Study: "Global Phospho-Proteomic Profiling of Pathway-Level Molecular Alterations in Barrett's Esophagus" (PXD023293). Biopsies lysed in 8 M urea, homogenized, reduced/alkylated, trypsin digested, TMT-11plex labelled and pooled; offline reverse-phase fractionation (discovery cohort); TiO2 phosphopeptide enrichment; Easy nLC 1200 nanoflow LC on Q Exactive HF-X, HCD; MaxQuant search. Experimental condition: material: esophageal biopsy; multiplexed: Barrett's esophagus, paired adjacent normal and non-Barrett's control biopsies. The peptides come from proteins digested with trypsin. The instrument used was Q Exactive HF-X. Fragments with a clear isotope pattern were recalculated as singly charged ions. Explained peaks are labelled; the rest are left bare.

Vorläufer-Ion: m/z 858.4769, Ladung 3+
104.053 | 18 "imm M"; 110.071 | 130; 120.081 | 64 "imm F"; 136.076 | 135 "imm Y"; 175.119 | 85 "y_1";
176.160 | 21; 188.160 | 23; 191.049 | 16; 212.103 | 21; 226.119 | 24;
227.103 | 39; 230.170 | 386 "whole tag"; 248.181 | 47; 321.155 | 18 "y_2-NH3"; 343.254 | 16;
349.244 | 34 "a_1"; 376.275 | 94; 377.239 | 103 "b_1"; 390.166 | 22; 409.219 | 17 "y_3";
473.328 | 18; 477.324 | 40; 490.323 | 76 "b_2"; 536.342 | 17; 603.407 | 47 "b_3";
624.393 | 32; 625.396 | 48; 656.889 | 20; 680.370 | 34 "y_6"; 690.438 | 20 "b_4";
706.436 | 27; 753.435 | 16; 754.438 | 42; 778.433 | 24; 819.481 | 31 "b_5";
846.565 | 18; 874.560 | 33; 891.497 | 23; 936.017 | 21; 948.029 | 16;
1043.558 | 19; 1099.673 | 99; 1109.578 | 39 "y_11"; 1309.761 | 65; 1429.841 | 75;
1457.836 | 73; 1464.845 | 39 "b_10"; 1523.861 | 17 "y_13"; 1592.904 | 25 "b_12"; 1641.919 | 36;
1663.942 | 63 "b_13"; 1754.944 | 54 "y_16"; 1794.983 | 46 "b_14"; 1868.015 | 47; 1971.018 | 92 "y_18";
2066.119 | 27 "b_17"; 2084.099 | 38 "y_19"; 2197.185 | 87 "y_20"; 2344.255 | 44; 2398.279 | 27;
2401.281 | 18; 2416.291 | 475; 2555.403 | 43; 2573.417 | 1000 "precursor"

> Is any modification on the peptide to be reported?
Yes, it has a TMT 6/10/11-plex tag on the N-terminus and a TMT 6/10/11-plex tag on K10.

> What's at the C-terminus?
Arginine, R.

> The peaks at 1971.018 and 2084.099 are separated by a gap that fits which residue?
It works out to 113.081, which fits leucine or isoleucine (L/I) (residue mass 113.084).

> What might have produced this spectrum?
  (+229.16)-FLLSESGSGK(+229.16)GAAMVTAVAYR (confidence 99%)

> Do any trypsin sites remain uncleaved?
missed=1; after K10.